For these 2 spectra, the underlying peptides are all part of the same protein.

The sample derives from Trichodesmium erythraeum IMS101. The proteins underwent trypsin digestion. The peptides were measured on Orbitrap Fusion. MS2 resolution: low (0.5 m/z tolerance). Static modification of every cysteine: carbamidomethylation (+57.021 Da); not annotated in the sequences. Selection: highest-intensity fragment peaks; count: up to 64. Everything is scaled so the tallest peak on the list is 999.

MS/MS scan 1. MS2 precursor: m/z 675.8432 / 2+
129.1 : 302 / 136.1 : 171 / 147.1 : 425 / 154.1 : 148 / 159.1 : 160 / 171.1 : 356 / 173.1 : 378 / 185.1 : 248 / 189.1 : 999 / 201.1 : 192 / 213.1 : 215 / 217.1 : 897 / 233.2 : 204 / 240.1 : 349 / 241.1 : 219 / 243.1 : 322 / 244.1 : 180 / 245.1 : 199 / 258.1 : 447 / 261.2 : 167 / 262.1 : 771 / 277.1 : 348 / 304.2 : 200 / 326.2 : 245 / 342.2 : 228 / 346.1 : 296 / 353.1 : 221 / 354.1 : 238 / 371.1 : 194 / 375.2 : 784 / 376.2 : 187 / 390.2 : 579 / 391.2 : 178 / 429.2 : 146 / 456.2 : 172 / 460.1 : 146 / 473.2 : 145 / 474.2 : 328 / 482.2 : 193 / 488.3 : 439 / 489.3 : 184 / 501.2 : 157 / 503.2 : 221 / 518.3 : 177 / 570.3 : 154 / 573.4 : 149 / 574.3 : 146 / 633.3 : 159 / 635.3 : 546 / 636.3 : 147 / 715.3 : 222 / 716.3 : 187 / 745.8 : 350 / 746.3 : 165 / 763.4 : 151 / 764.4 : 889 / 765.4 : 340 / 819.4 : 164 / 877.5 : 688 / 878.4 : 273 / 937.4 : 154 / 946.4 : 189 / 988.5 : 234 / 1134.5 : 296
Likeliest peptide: SEEQIEFIIDK
Conf.: 99%
Peak identities: 147.1 y1, 262.1 y2, 375.2 y3, 488.3 y4, 635.3 y5, 764.4 y6, 877.5 y7, 503.2 y8++, 1134.5 y9, 217.1 b2, 346.1 b3, 474.2 b4, 129.1 y1-H2O, 245.1 y2-NH3, 746.3 y6-H2O, 456.2 b4-H2O, 570.3 b5-NH3, 189.1 a2, 376.2 y3 iso1, 489.3 y4 iso1, 636.3 y5 iso1, 765.4 y6 iso1, 878.4 y7 iso1

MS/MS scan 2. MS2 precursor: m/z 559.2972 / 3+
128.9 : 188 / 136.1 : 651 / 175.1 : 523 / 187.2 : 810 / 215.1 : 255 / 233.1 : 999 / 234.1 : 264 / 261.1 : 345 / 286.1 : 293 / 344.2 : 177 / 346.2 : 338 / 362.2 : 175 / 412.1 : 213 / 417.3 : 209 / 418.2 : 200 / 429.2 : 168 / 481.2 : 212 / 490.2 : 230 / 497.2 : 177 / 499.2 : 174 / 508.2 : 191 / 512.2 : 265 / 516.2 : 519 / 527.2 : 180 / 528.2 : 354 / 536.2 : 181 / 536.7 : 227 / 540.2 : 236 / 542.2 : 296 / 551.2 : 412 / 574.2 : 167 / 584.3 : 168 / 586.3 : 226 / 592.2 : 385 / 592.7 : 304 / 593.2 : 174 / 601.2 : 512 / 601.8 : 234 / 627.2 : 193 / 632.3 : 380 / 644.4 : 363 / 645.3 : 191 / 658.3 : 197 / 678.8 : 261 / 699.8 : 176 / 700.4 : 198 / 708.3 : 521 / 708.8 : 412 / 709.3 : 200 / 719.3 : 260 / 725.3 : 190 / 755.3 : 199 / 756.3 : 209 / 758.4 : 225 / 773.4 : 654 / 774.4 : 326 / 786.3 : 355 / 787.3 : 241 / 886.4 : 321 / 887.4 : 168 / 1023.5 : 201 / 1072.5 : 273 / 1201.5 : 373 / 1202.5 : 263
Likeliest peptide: FITIEGNKEQGIGNR
Conf.: 99%
Peak identities: 175.1 y1, 346.2 y3, 516.2 y5, 644.4 y6, 773.4 y7, 1072.5 y10, 536.7 y10++, 1201.5 y11, 601.2 y11++, 658.3 y12++, 708.3 y13++, 261.1 b2, 362.2 b3, 627.2 y6-NH3, 755.3 y7-H2O, 344.2 b3-H2O, 586.3 b5-H2O, 758.4 b7-NH3, 233.1 a2, 499.2 y5-NH3 or y9-H2O++, 645.3 y6 iso1, 774.4 y7 iso1, 1202.5 y11 iso1

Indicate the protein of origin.
Amino acid adenylation domain (Tery_2968, Q110E8).

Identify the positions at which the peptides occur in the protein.
FITIEGNKEQGIGNR (832-846), SEEQIEFIIDK (1218-1228).

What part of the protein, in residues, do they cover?
26 of 1331 amino acid residues (2%).